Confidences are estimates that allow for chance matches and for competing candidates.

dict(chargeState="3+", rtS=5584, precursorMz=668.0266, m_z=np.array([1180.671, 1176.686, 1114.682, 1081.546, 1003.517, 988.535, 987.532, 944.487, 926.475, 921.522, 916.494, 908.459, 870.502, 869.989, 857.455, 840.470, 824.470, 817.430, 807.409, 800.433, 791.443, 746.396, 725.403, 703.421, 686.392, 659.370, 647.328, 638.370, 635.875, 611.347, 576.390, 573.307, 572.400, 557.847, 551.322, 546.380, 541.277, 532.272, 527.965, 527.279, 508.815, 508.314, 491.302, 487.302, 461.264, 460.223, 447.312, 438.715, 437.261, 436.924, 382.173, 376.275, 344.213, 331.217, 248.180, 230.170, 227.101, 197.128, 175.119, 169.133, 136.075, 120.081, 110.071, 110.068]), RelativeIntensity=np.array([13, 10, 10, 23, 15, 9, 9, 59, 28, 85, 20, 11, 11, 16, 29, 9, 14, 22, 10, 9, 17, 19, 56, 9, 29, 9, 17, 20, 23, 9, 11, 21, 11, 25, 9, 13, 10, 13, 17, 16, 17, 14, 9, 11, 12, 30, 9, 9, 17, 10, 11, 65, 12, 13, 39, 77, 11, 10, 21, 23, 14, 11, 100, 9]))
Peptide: [TMT6plex]-DDILNGSHPVSFDK[TMT6plex]
Confidence: 99%
Modified residues: a TMT 6/10/11-plex tag on the N-terminus and a TMT 6/10/11-plex tag on K14
Precursor mass error: +0.3 ppm
Matched intensity: 57%
Organism: Felis catus
Precursor neutral mass: 2001.058 Da
Assignments: 110.071 = immonium H | 120.081 = immonium F | 169.133 = int. PV-CO | 197.128 = int. PV | 230.170 = intact tag | 376.275 = y(1) | 460.223 = b(2) | 461.264 = y(6)++ | 491.302 = y(2) | 532.272 = b(8)-H2O++ | 541.277 = b(8)++ | 573.307 = b(3) | 638.370 = y(3) | 686.392 = b(4) | 725.403 = y(4) | 800.433 = b(5) | 824.470 = y(5) | 857.455 = b(6) | 916.494 = a(7) | 921.522 = y(6) | 926.475 = b(7)-H2O | 944.487 = b(7) | 1081.546 = b(8)

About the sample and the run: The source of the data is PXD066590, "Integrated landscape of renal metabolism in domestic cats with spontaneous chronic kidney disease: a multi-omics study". Organism of origin: Felis catus. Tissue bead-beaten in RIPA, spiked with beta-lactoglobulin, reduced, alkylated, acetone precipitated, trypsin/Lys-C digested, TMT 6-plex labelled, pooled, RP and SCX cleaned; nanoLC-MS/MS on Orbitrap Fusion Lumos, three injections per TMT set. The proteins were cleaved with trypsin. Instrument for these spectra: Orbitrap Fusion Lumos.